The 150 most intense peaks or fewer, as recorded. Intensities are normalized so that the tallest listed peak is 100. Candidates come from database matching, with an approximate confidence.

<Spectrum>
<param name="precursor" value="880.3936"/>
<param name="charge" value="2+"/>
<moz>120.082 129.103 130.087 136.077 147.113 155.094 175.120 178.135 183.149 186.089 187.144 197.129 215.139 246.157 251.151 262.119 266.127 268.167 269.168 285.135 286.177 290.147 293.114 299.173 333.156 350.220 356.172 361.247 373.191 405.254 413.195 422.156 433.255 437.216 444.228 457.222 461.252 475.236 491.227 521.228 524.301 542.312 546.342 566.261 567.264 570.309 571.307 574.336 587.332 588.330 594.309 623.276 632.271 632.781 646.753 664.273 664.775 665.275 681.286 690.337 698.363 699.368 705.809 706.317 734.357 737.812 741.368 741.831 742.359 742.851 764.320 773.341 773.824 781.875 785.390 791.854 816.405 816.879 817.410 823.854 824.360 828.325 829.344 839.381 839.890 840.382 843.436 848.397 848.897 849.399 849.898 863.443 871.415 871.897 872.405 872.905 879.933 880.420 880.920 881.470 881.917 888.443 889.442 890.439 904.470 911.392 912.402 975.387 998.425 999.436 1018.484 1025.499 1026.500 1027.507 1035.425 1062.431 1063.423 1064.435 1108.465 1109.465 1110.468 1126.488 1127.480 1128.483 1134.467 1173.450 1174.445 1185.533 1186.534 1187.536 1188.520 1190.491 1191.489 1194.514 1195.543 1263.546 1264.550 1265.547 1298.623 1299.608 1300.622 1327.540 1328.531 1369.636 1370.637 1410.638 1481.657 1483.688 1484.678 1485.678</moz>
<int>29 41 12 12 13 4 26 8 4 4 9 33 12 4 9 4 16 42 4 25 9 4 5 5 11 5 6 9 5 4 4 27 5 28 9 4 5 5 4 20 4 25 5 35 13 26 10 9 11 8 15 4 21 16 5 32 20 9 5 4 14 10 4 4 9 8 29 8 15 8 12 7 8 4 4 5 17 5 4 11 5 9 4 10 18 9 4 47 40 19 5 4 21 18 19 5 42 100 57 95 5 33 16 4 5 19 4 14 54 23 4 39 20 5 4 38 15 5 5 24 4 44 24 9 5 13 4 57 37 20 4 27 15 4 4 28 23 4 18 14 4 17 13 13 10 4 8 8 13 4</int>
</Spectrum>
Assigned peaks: 998.425 -> y8-CH4SO+ | 848.397 -> precursor-CH4SO++ | 1126.488 -> y9-CH4SO+ | 268.167 -> b3-H2O+ | 848.897 -> precursor-CH4SO++ iso1 | 1062.431 -> y8+ | 566.261 -> y4+ | 197.129 -> b2-H2O+ | 664.273 -> y10++ | 120.082 -> imm(F) | 1263.546 -> y10-CH4SO+ | 437.216 -> y3+ | 1190.491 -> y9+ | 570.309 -> b5+ | 542.312 -> a5+ | 1264.550 -> y10-CH4SO+ iso1 | 999.436 -> y8-CH4SO+ iso1 | 632.271 -> y10-CH4SO++ | 664.775 -> y10++ iso1 | 849.399 -> precursor-CH4SO++ iso2 | 872.405 -> precursor-NH3++ iso1 | 911.392 -> y7-CH4SO+ | 871.897 -> precursor-NH3++ | 1327.540 -> y10+ | 1191.489 -> y9+ iso1 | 975.387 -> y7+ | 698.363 -> b6+ | 567.264 -> y4+ iso1 | 1173.450 -> y9-NH3+ | 215.139 -> b2+ | 764.320 -> y12-H2O++ | 823.854 -> y13++ | 571.307 -> b5+ iso1 | 699.368 -> b6+ iso1 | 286.177 -> b3+ | 828.325 -> y6+ | 665.275 -> y10++ iso2 | 187.144 -> a2+ | 737.812 -> y11++ | 1481.657 -> y12-CH4SO+ | 773.341 -> y12++ | 356.172 -> internal-AFH | 681.286 -> y5+ | 824.360 -> y13++ iso1 | 791.854 -> y13-CH4SO++ | 849.898 -> precursor-CH4SO++ iso3 | 872.905 -> precursor-NH3++ iso2 | 705.809 -> y11-CH4SO++ | 290.147 -> y2+ | 785.390 -> b7+ | 1174.445 -> y9-NH3+ iso1 | 1194.514 -> b10+ | 269.168 -> b3-H2O+ iso1 | 912.402 -> y7-CH4SO+ iso1 | 1265.547 -> y10-CH4SO+ iso2 | 413.195 -> internal-FHQ | 457.222 -> internal-TAFH | 706.317 -> y11-CH4SO++ iso1
Proposed sequence: LTAFHQSFM[Oxidation]DEFRD, almost certain, 99%
PTMs: oxidation on M9
Chemical formula: C78H110N20O25S
Monoisotopic mass: 1758.7672 Da
Matched intensity: 43%
Observed mass: 1758.773 Da

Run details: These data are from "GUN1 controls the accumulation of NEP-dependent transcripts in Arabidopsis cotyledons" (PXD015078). The biological material was derived from Arabidopsis thaliana. Recorded for this sample: strain: Col-0; genotype: wild type; material: seedlings (cotyledons); treatment: lincomycin; time: 6 days after sowing; extract: soluble protein fraction. The peptides result from digestion with trypsin. Acquisition was done on Q Exactive.